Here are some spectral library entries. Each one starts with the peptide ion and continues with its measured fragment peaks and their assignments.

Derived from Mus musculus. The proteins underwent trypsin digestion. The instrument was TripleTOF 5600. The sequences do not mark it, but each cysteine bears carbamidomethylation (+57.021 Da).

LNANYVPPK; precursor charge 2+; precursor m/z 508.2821
120.079 155
129.101 308 y1-18
130.094 116
136.073 155 immonium Y
147.111 97 y1
175.120 214
182.081 193
183.115 97
185.165 348
186.085 194
211.108 194 b2-17
213.126 97
213.163 218
214.084 135
226.160 116
228.135 136 b2
239.104 155
244.164 557 y2
246.164 97
270.177 161
296.115 116
296.135 97
301.205 78
323.144 78
323.210 103
326.161 122
328.149 102
341.215 999 y3
341.239 135
349.151 97
351.166 136
354.176 78
369.172 79
395.189 180
405.254 83
417.226 97
440.289 78 y4
463.200 97
486.249 116
500.207 102
501.281 116
513.301 78
514.226 83
531.261 213
558.342 136
622.327 83
641.336 78
659.340 97
663.281 83
671.389 97
709.326 58
716.377 83
717.398 122 y6
728.402 83
739.393 83
755.376 133 b7-17
786.441 194
788.423 179 y7
815.449 63
885.433 78 y8-17
902.463 96 y8
913.432 116
994.544 58
1169.564 78
Estimated probability: 0.99